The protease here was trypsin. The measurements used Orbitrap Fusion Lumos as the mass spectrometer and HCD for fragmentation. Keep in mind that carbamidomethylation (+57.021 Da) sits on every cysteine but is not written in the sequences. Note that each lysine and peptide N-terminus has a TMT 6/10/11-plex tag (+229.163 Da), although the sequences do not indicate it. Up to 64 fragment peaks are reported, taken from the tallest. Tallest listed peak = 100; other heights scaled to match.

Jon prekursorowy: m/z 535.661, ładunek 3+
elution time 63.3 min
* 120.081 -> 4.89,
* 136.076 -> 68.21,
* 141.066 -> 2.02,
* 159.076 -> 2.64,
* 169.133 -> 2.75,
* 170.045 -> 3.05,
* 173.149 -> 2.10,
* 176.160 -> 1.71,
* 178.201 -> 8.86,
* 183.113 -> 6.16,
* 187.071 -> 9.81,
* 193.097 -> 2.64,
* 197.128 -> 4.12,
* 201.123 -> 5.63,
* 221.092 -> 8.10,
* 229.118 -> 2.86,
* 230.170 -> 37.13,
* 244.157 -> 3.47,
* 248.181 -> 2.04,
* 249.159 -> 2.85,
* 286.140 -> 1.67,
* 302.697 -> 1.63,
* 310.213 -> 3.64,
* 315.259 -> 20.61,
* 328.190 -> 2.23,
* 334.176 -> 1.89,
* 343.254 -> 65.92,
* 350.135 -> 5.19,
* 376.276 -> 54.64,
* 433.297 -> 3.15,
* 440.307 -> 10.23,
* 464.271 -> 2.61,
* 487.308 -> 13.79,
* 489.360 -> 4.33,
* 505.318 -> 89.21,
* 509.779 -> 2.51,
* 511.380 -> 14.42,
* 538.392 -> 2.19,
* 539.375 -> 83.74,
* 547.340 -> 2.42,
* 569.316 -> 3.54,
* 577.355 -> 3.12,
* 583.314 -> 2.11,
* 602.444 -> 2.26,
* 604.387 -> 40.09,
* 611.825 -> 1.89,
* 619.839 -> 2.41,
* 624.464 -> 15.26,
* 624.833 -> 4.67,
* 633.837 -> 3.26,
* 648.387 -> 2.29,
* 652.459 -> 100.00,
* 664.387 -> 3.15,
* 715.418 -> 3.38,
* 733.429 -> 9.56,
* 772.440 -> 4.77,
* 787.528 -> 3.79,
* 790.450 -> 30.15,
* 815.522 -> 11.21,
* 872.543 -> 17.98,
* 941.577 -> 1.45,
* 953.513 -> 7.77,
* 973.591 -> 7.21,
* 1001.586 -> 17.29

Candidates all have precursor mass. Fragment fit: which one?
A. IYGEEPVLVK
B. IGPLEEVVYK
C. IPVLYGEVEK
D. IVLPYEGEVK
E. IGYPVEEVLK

The answer is IPVLYGEVEK, option C. How many b and y ions does each candidate match? 2 for A, 2 for B, 14 for C, 9 for D and 3 for E.

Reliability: 99%
Assignments:
  136.076 Y immonium
  159.076 internal GE-CO
  169.133 internal PV-CO
  187.071 internal GE
  193.097 internal YG-CO
  197.128 internal PV
  201.123 internal EV-CO
  221.092 internal YG
  229.118 internal EV
  230.170 tag ion
  244.157 y2-H2O++
  286.140 internal GEV
  302.697 y3++
  310.213 internal PVL
  315.259 a1
  334.176 internal LYG
  343.254 b1
  350.135 internal YGE
  376.276 y1
  440.307 b2
  487.308 y2-H2O
  505.318 y2
  511.380 a3
  539.375 b3
  604.387 y3
  624.464 a4
  652.459 b4
  715.418 y4-H2O
  733.429 y4
  772.440 y5-H2O
  787.528 a5
  790.450 y5
  815.522 b5
  872.543 b6
  953.513 y6
  973.591 a7
  1001.586 b7